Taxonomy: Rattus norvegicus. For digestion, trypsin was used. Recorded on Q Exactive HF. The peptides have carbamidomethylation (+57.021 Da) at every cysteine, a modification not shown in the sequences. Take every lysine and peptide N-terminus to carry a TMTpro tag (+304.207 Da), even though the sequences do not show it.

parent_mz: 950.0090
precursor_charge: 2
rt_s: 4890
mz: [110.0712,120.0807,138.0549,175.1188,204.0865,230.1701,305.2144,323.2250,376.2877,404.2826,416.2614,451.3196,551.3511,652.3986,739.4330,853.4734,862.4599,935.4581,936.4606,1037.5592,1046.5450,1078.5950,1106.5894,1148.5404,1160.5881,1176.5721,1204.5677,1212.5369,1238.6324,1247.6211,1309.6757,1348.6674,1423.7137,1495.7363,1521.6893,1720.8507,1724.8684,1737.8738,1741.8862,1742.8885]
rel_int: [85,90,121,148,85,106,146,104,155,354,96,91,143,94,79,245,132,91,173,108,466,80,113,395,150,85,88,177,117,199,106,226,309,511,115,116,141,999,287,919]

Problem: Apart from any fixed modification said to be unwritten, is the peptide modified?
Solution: No modification to report.

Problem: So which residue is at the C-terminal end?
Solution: Residue: arginine (R).

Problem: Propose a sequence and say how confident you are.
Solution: VFTSNPSPAVLCFR (99%)

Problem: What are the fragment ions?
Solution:
120.0807: imm. F
175.1188: y1
305.2144: cleaved tag
376.2877: a1
404.2826: b1
551.3511: b2
652.3986: b3
739.4330: b4
853.4734: b5
862.4599: y7
1037.5592: b7
1046.5450: y9
1160.5881: y10
1247.6211: y11
1348.6674: y12
1495.7363: y13

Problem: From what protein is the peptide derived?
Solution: F-BAR domain only protein 2 (Fcho2, D3ZYR1), residues 583 to 596; number of other genes with the same peptide: 1.

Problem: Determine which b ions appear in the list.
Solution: b1, b2, b3, b4, b5 and b7.

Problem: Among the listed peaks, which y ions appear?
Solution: y1, y7, y9, y10, y11, y12 and y13.

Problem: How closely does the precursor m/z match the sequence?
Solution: Since the calculated m/z is 950.0095, the error works out to -0.6 ppm.